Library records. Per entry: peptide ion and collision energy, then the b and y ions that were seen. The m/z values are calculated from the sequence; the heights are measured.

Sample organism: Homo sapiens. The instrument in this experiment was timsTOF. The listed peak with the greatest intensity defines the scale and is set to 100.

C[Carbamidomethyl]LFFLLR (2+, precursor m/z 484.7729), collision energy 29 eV
-----
808.508:21 y(6)
695.424:100 y(5)
548.355:73 y(4)
421.190:27 b(3)
401.287:39 y(3)
288.203:27 y(2)
274.122:28 b(2)
-----

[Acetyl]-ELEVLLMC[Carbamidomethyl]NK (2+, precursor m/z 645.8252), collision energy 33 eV
-----
1119.590:19 y(9)
1006.506:55 y(8)
877.463:54 y(7)
870.464:23 b(7)
778.395:25 y(6)
739.424:43 b(6)
665.311:100 y(5)
626.340:74 b(5)
552.227:78 y(4)
513.255:62 b(4)
421.186:45 y(3)
414.187:54 b(3)
285.145:27 b(2)
-----

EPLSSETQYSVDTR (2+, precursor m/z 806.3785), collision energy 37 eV
-----
1385.654:48 y(12)
1336.590:27 b(12)
1272.570:37 y(11)
969.464:16 y(8)
868.416:100 y(7)
740.357:33 y(6)
577.294:55 y(5)
490.262:40 y(4)
276.167:64 y(2)
-----

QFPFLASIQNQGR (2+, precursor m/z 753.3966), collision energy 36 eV
-----
1274.653:5 b(11)
1230.659:24 y(11)
1146.594:6 b(10)
1133.606:10 y(10)
1032.551:3 b(9)
986.538:53 y(9)
904.493:4 b(8)
873.454:21 y(8)
802.417:100 y(7)
791.409:15 b(7)
715.385:37 y(6)
704.377:11 b(6)
633.340:23 b(5)
602.300:48 y(5)
520.255:7 b(4)
474.242:16 y(4)
373.187:11 b(3)
360.199:6 y(3)
276.134:10 b(2)
-----

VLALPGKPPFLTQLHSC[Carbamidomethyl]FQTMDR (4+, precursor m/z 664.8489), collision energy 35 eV
-----
1523.673:32 y(12)
1181.483:23 y(9)
1053.517:28 y(17)^2
1044.424:20 y(8)
989.469:58 y(16)^2
957.392:27 y(7)
940.943:100 y(15)^2
892.416:49 y(14)^2
818.882:48 y(13)^2
776.503:68 b(8)
762.340:42 y(12)^2
650.293:16 y(5)
647.787:49 y(10)^2
591.245:62 y(9)^2
397.281:35 b(4)
340.229:15 b(7)^2
284.197:50 b(3)
-----

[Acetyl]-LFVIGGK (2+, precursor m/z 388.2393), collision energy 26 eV
-----
620.377:50 y(6)
473.308:100 y(5)
374.240:34 y(4)
303.170:74 b(2)
261.156:40 y(3)
-----

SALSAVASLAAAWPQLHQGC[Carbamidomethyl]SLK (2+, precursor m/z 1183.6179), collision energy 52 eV
-----
1566.785:52 y(14)
1495.747:32 y(13)
1424.753:64 b(15)
1424.710:82 y(12)
1353.673:36 y(11)
1167.594:51 y(10)
942.525:53 b(11)
871.488:41 b(10)
829.398:38 y(7)
800.451:46 b(9)
687.367:66 b(8)
600.335:48 b(7)
529.298:38 b(6)
430.230:100 b(5)
-----

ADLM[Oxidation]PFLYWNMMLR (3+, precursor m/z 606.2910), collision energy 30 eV
-----
1370.675:34 y(10)
1273.622:61 y(9)
850.406:24 y(6)
815.901:66 y(12)^2
759.359:57 y(11)^2
685.841:34 y(10)^2
637.315:54 y(9)^2
507.238:100 y(7)^2
447.191:51 b(4)
-----

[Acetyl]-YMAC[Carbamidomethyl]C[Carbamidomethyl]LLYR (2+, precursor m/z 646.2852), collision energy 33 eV
-----
1086.489:38 y(8)
955.449:100 y(7)
884.412:51 y(6)
841.304:30 b(6)
724.381:29 y(5)
568.189:29 b(4)
564.350:29 y(4)
451.266:26 y(3)
408.159:14 b(3)
338.182:16 y(2)
337.122:31 b(2)
-----

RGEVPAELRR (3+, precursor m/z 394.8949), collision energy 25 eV
-----
741.437:44 y(6)
739.373:41 b(7)
610.331:25 b(6)
573.347:38 y(4)
513.788:100 y(9)^2
504.783:47 b(9)^2
442.241:83 b(4)
420.756:43 y(7)^2
343.172:66 b(3)
331.220:33 y(2)
222.656:90 y(3)^2
-----

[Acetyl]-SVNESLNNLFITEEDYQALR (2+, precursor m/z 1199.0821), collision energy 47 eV
-----
1384.674:50 y(11)
1273.642:46 b(11)
1237.606:55 y(10)
1124.522:100 y(9)
1023.474:55 y(8)
1013.490:50 b(9)
900.406:37 b(8)
765.389:44 y(6)
672.320:61 b(6)
650.362:59 y(5)
559.236:77 b(5)
472.204:76 b(4)
359.240:66 y(3)
-----

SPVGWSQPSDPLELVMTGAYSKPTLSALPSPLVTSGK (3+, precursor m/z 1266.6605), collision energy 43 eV
-----
1528.815:76 y(30)^2
1153.127:39 y(23)^2
1041.464:34 b(10)
885.504:49 y(9)
742.352:41 b(7)
734.424:100 y(15)^2
491.282:26 y(5)
-----

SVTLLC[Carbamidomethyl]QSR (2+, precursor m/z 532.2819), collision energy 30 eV
-----
976.524:9 y(8)
889.445:7 b(8)
877.456:43 y(7)
802.413:6 b(7)
776.408:40 y(6)
674.354:9 b(6)
663.324:100 y(5)
550.240:20 y(4)
514.324:5 b(5)
401.239:14 b(4)
390.210:9 y(3)
288.155:15 b(3)
-----